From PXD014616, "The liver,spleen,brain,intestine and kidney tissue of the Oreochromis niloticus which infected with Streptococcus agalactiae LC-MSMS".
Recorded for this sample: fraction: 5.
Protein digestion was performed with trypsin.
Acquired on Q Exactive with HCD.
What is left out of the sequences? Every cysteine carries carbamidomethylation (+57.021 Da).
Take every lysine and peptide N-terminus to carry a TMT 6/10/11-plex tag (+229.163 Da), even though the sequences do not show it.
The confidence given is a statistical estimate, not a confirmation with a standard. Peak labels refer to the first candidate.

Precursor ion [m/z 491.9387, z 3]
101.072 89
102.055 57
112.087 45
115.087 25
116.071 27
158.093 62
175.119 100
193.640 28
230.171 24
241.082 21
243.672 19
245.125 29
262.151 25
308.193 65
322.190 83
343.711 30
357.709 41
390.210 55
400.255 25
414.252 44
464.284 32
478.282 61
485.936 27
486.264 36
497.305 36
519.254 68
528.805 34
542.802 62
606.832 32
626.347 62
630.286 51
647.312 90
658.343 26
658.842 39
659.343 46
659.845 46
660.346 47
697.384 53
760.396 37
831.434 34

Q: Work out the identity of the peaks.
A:
175.119  y1 +R
262.151  y2 +S
390.210  y3 +Q
519.254  y4 +E
647.312  y5 +Q
760.396  y6 +L
831.434  y7 +A
193.640  b1++ +R
322.190  b3++ +QE
357.709  b4++ +A
414.252  b5++ +L
478.282  b6++ +Q
542.802  b7++ +E
606.832  b8++ +Q
158.093  y1-NH3
245.125  y2-NH3
630.286  y5-NH3
497.305  b2-NH3
626.347  b3-NH3
697.384  b4-NH3
485.936  prec-H2O+++
486.264  prec-NH3+++
101.072  immonium Q
102.055  immonium E
112.087  immonium R-NH3
230.171  whole tag

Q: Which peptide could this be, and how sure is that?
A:
1. RQEALQEQSR (99%)